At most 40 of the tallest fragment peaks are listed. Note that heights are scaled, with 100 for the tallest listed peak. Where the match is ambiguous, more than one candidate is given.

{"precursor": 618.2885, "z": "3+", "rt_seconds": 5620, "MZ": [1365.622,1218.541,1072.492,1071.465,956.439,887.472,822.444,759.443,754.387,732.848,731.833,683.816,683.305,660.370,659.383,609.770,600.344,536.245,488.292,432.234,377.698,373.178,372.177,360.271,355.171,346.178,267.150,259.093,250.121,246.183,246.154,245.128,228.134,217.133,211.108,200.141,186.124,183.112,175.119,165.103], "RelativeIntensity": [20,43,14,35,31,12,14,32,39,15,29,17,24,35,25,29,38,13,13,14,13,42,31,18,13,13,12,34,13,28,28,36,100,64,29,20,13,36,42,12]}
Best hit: LNYPFFDSDHELEAR
Probability: 99%
Formula: C84H117N21O27 | Theoretical neutral mass: 1851.8428 Da | Share of listed intensity explained: 59% | Bond coverage: 10 of 14 | Source protein: Shikimate kinase (aroK, Q1LI87) | Location: 59-73 | Protein's organism: Cupriavidus metallidurans | Observed mass: 1851.844 Da
Labelled peaks:
175.119 → y1 +R
246.154 → y2 +A
488.292 → y4 +LE
754.387 → y6 +HE
377.698 → y6++
956.439 → y8 +SD
1071.465 → y9 +D
536.245 → y9++
1218.541 → y10 +F
609.770 → y10++
1365.622 → y11 +F
683.305 → y11++
731.833 → y12++ +P
228.134 → b2 +LN
211.108 → b2-NH3
200.141 → a2
217.133 → internal-PF-CO
245.128 → internal-PF
372.177 → internal-ELE

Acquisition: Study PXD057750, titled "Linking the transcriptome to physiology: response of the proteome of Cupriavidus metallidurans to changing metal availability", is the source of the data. Material from Cupriavidus metallidurans CH34 was analysed. Experimental condition: medium: Tris-buffered mineral salt medium with sodium gluconate. Enzyme used for proteolysis: trypsin. The measurements used Orbitrap Exploris 480 as the mass spectrometer and HCD for fragmentation.